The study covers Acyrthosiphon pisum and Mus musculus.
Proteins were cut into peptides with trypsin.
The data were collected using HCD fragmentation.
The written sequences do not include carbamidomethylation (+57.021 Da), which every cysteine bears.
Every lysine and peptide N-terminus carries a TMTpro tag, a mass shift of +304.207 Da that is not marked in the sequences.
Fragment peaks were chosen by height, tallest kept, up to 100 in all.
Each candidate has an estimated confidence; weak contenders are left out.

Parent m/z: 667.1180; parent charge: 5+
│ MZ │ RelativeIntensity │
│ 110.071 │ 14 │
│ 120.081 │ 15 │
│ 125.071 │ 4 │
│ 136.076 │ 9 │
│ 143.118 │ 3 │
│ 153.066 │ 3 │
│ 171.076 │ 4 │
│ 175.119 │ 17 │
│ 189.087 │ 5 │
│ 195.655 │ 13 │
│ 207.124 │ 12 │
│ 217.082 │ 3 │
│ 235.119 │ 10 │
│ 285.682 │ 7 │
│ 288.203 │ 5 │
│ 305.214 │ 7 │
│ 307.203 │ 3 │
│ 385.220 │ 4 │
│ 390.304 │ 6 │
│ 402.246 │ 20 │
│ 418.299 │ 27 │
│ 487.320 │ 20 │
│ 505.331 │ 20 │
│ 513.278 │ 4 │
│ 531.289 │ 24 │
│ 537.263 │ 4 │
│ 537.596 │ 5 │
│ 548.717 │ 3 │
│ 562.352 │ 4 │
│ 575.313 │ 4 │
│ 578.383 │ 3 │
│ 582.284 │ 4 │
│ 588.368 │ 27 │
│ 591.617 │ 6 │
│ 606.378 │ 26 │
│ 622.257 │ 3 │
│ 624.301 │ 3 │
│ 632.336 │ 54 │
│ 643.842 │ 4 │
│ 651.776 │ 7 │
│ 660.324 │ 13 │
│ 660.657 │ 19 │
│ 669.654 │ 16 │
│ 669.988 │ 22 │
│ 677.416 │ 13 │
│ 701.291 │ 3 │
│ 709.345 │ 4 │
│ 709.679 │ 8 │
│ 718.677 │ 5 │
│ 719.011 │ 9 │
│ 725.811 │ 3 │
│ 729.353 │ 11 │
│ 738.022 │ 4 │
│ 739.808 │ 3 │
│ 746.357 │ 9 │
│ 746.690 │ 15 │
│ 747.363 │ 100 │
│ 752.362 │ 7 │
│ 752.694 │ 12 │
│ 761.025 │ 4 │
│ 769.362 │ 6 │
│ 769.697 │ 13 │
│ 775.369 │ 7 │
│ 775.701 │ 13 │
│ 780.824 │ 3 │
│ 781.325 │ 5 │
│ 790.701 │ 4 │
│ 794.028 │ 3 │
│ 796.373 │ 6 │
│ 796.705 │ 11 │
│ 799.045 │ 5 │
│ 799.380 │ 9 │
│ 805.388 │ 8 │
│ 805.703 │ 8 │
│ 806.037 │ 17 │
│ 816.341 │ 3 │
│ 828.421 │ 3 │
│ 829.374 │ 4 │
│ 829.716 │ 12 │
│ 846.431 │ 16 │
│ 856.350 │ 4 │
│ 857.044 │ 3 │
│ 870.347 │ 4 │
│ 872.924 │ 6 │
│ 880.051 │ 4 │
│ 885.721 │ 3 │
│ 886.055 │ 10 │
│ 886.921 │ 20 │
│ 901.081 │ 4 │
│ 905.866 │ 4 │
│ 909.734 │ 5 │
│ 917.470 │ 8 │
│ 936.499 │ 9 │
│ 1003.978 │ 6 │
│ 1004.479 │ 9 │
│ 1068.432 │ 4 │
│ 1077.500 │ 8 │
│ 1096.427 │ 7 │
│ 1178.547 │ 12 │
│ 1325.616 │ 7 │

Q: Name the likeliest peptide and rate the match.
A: ISTASGDGRHYCYPHFTCAVDTENIR
Confidence in the match: firm
Next best: none

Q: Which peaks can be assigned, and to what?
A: 175.119 (y1), 288.203 (y2), 402.246 (y3), 531.289 (y4), 632.336 (y5), 747.363 (y6), 846.431 (y7), 917.470 (y8), 1077.500 (y9), 1178.547 (y10), 1325.616 (y11), 885.721 (y22+++), 418.299 (b1), 505.331 (b2), 606.378 (b3), 677.416 (b4), 936.499 (b7), 575.313 (b9++), 643.842 (b10++), 805.388 (b12++), 537.263 (b12+++), 886.921 (b13++), 591.617 (b13+++), 1003.978 (b15++), 669.654 (b15+++), 718.677 (b16+++), 752.362 (b17+++), 805.703 (b18+++), 829.374 (b19+++), 385.220 (y3-NH3), 513.278 (y4-H2O), 729.353 (y6-H2O), 828.421 (y7-H2O), 487.320 (b2-H2O), 588.368 (b3-H2O), 390.304 (a1), 578.383 (a3), 171.076 (int. ST-H2O), 189.087 (int. ST), 207.124 (int. PH-CO), 217.082 (int. DT), 235.119 (int. PH), 110.071 (immonium H), 120.081 (immonium F), 136.076 (immonium Y), 305.214 (cleaved tag), 537.596 (b12+++ M+1), 669.988 (b15+++ M+1), 719.011 (b16+++ M+1), 752.694 (b17+++ M+1), 806.037 (b18+++ M+1), 829.716 (b19+++ M+1), 1004.479 (b15++ M+1)

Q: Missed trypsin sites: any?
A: The peptide has 1, after R9.

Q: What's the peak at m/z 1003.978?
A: The annotation at m/z 1003.978 is b15++, which stands for the first 15 residues (ISTASGDGRHYCYPH), charge 2+.

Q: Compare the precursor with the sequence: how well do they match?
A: Compared with the calculated m/z (667.1167), the error amounts to +2.0 ppm.